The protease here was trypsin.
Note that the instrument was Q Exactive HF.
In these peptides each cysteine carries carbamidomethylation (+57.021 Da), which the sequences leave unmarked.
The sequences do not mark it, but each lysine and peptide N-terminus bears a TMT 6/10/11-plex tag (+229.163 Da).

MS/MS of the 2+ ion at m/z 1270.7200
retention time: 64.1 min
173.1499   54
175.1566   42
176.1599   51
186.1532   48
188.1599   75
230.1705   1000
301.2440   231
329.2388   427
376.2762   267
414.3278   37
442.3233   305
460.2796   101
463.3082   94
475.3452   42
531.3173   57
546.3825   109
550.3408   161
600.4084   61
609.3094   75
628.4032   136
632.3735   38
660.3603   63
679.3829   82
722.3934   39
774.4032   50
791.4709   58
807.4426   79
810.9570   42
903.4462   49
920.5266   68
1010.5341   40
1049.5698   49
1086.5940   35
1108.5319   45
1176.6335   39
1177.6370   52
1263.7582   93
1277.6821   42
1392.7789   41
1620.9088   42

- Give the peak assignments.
  230.1705 tag ion, 329.2388 b1, 442.3233 b2, 376.2762 y1, 301.2440 a1, 550.3408 y3, 628.4032 b3, 463.3082 y2, 1263.7582 b6, 679.3829 y4, 807.4426 y5, 920.5266 y6, 600.4084 a3, 791.4709 b4, 1049.5698 y7, 1277.6821 y9, 810.9570 b9(2+), 1620.9088 b9, 414.3278 a2

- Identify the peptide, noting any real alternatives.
  VLWYKDEVEIQESSK (99%)
Further peaks fit a co-eluting peptide: VMAENEFGVGVPTETSDAVK (2+, m/z 1269.67): 460.2796 b2, 475.3452 y2, 531.3173 b3, 546.3825 y3, 660.3603 b4, 774.4032 b5, 903.4462 b6, 1176.6335 y9